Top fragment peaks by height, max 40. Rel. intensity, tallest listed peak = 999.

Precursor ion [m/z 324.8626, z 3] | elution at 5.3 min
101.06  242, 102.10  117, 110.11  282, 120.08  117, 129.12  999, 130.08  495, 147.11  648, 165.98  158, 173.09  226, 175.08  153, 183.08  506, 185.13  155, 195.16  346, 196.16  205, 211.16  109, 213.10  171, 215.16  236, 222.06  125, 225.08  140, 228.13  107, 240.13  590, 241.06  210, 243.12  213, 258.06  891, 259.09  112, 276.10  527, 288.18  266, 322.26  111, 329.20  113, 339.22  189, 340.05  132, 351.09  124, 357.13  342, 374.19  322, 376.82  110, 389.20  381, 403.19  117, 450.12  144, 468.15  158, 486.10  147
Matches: {"KEVQVIEK": 0.99}
Modifications: none
Elemental formula: C43H77N11O14
Calculated mass: 971.5651 Da
Explained intensity: 40%
Cleavages seen: 6 of 7
Protein's organism: Homo sapiens
Identified fragments:
101.06: a1
147.11: y1
195.16: y3++
240.13: b2-H2O
243.12: b4++
258.06: b2
276.10: y2
329.20: a3
357.13: b3
389.20: y3

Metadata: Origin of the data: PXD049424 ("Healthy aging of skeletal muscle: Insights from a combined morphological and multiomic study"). Species sampled: Homo sapiens. Recorded for this sample: material: skeletal muscle biopsy; clinical group: healthy (no neuromuscular disorder); extract: whole tissue protein lysate, tryptic digest. Enzymatic digestion was performed using trypsin. Acquired on Orbitrap Fusion Lumos with HCD. Expect fragment mass errors of up to 0.5 m/z.